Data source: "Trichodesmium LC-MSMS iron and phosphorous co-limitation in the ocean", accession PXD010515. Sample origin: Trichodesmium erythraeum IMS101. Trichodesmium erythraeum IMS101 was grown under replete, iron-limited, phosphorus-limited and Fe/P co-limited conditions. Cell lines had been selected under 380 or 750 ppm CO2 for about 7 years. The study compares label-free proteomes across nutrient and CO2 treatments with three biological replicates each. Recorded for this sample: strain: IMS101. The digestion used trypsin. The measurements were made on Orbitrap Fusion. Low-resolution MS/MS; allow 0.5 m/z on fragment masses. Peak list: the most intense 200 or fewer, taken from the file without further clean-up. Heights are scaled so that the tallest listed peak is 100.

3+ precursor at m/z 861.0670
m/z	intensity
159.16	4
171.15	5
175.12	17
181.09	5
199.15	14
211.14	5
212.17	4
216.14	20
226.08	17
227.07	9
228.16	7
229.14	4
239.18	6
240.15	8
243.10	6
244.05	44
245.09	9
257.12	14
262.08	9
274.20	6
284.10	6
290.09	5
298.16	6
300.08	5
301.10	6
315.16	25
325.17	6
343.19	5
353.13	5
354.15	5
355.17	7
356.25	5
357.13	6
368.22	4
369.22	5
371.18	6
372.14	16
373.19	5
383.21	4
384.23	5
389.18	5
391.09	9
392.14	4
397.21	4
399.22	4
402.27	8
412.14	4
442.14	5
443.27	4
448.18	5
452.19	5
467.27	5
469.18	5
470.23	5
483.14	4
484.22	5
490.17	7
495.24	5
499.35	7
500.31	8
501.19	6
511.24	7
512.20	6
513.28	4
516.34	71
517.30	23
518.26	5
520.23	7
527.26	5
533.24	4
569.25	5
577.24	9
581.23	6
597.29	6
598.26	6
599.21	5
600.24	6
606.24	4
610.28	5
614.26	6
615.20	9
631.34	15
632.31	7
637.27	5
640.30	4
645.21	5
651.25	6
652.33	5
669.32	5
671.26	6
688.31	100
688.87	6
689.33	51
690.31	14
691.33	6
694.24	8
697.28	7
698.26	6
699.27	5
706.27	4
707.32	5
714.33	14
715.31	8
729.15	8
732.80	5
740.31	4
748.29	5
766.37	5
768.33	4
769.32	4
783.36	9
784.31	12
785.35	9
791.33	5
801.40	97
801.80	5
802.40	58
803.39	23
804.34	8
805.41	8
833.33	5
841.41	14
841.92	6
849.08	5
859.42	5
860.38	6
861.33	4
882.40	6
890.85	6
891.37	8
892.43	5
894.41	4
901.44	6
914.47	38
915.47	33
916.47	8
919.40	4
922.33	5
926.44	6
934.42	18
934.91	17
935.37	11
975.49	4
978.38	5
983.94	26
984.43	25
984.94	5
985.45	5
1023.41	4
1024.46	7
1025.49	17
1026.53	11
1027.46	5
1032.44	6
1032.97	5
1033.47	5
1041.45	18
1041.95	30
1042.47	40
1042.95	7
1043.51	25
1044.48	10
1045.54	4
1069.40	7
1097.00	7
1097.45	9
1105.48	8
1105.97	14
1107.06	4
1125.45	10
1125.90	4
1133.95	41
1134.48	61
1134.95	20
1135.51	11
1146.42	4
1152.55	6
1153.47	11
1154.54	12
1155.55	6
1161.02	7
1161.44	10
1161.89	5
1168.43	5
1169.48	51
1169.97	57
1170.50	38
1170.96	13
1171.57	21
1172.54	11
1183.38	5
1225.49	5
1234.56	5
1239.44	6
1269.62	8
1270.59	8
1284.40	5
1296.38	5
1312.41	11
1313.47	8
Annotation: y1 175.12 | a2 216.14 | b2-H2O 226.08 | b2 244.05 | y2-NH3 257.12 | y2 274.20 | b3 315.16 | b4 372.14 | b4 M+1 373.19 | y3 402.27 | y4 516.34 | y4 M+1 517.30 | b6 615.20 | y5 631.34 | y5 M+1 632.31 | y6 688.31 | b7 714.33 | b7 M+1 715.31 | y7-H2O or b8-H2O 783.36 | b8-NH3 or y7-NH3 784.31 | y7 801.40 | y14(2+) 841.41 | y8 914.47 | y16(2+) 934.42 | y17(2+) 983.94 | y9-NH3 1025.49 | y9-NH3 M+1 1026.53 | y18(2+) 1041.95 | y9 1042.47 | y19(2+) 1105.97 | y20(2+) 1134.48 | b21(2+) 1154.54 | b11 1161.44 | y21(2+) 1169.97 | y11 1269.62 | y11 M+1 1270.59 | b12 1312.41 | b12 M+1 1313.47
First choice: NEAGQDVSVTC[Carbamidomethyl]EVQQLLGDNQVR plus a sodium ion in place of a proton (+21.982 Da), site not determined
Confidence: highly likely
Source protein: ATP synthase subunit beta (atpD, Q10Z38); Location: 43-65; Taxon: Trichodesmium erythraeum